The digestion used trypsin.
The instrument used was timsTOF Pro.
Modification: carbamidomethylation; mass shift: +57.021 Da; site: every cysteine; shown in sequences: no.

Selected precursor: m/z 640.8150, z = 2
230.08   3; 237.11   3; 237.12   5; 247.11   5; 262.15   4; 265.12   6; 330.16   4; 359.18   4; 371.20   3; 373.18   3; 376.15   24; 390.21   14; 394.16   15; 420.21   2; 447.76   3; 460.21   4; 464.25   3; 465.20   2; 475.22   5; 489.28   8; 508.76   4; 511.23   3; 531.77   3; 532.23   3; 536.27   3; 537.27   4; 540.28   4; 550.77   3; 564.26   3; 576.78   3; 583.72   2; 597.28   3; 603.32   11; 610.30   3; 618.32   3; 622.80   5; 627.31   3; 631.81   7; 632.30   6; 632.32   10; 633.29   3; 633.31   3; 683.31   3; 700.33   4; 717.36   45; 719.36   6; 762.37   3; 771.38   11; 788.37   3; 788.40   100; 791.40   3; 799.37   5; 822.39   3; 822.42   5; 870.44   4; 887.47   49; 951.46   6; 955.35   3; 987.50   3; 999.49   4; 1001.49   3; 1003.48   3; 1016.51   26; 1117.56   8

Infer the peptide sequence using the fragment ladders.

Converting the precursor at m/z 640.8150 (2+) to neutral mass gives 1279.615 Da.

Start at 19.018 (water plus a proton) and follow the y series from the C-terminus:
y2 262.15: +243.13 = a gap that fits D + K, or R + S (order open)
y3 390.21: +128.06 = Q
y4 489.28: +99.07 = V
y5 603.32: +114.04 = N
y6 717.36: +114.04 = N
y7 788.40: +71.04 = A
y8 887.47: +99.07 = V
y9 1016.51: +129.04 = E
y10 1117.56: +101.05 = T
Final y -> MH+: 163.06 = Y

Here is the b series, read from the N-terminus and starting from a proton (1.007):
b2 265.12: +264.11 = a gap that fits T + Y (order open)
b3 394.16: +129.04 = E
b5 564.26: +170.10 = a gap that fits A + V, or G + L/I (order open)

From these steps alone: YTEVANNVQ[gap 243.13].

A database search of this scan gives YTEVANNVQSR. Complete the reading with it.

Gap 243.13 -> SR (243.133)
Total: 1279.616 Da calculated, 1279.615 Da from the precursor.

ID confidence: secure
Peak assignments:
m/z 237.12: a2
m/z 247.11: b2-H2O
m/z 262.15: y2
m/z 265.12: b2
m/z 359.18: y6++
m/z 373.18: y3-NH3
m/z 376.15: b3-H2O
m/z 390.21: y3
m/z 394.16: b3
m/z 475.22: b4-H2O
m/z 489.28: y4
m/z 508.76: y9++
m/z 536.27: a5
m/z 550.77: y10-NH3++
m/z 564.26: b5
m/z 603.32: y5
m/z 631.81: parent-H2O++
m/z 632.30: parent-NH3++
m/z 700.33: y6-NH3
m/z 717.36: y6
m/z 771.38: y7-NH3
m/z 788.40: y7
m/z 870.44: y8-NH3
m/z 887.47: y8
m/z 999.49: y9-NH3
m/z 1016.51: y9
m/z 1117.56: y10